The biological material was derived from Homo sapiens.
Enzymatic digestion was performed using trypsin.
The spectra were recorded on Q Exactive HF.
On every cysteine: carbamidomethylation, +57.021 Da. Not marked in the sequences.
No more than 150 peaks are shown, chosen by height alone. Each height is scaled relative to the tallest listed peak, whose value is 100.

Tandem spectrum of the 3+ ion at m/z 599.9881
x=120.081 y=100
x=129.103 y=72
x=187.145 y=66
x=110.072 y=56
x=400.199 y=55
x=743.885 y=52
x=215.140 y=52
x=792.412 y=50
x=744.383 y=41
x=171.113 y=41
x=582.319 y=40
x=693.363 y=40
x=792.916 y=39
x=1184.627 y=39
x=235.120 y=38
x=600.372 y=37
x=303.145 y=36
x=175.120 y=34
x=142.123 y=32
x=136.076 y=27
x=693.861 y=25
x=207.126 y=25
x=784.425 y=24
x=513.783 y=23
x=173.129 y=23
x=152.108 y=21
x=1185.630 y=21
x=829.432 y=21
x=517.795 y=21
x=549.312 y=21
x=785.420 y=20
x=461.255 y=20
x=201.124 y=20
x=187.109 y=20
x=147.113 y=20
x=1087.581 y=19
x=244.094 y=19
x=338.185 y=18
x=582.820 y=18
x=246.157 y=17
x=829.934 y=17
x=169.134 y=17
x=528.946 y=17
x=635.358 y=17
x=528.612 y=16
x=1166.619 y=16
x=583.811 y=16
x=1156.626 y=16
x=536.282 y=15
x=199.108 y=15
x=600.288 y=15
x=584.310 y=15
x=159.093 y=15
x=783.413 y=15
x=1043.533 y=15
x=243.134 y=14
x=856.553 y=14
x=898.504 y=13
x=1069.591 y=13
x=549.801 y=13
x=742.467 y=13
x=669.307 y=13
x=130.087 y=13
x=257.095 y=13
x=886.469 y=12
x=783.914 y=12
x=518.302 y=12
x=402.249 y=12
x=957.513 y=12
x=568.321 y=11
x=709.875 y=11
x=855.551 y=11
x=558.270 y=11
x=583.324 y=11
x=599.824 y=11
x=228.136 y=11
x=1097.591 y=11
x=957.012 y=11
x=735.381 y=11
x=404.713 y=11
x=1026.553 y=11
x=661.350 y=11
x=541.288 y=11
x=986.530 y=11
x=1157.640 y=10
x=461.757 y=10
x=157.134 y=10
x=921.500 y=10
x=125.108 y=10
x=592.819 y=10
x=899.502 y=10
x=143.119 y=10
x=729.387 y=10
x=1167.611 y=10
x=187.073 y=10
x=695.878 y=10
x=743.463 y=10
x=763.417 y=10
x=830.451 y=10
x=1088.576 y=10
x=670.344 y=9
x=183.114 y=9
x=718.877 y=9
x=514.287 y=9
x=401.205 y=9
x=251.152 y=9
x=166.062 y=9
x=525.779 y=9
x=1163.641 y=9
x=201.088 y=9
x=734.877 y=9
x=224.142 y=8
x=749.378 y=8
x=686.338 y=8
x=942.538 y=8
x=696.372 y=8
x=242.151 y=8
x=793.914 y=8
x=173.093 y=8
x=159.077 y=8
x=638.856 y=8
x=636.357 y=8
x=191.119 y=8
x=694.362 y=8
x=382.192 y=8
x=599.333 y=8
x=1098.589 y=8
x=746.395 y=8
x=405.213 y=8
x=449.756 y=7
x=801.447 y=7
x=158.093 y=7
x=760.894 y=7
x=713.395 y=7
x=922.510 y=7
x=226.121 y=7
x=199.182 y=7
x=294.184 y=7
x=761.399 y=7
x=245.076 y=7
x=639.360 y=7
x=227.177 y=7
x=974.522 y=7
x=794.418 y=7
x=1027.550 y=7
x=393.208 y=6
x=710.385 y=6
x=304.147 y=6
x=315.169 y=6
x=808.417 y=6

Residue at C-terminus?
F (phenylalanine).

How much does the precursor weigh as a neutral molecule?
1796.942 Da. Working: subtract the proton mass 1.00728 from the m/z, then multiply by 3.

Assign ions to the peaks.
120.081 -> imm F, 187.145 -> a_2+, 110.072 -> imm H, 400.199 -> y_3+, 743.885 -> y_12++, 215.140 -> b_2+, 792.412 -> y_13++, 744.383 -> y_12++ iso1, 693.363 -> y_11++, 792.916 -> y_13++ iso1, 303.145 -> y_2+, 693.861 -> y_11++ iso1, 528.946 -> y_13+++ iso1, 528.612 -> y_13+++, 159.093 -> imm W, 783.413 -> y_13-H2O++, 1043.533 -> y_9+, 669.307 -> y_6-NH3+, 783.914 -> y_13-H2O++ iso1, 558.270 -> y_5+, 735.381 -> y_12-H2O++ iso1, 541.288 -> int(PTWR), 401.205 -> y_3+ iso1, 734.877 -> y_12-H2O++, 694.362 -> y_11++ iso2, 294.184 -> b_3-H2O+, 304.147 -> y_2+ iso1, 808.417 -> b_14-NH3++

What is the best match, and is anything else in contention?
1. LTPTWRPFLQASPHF (0.99)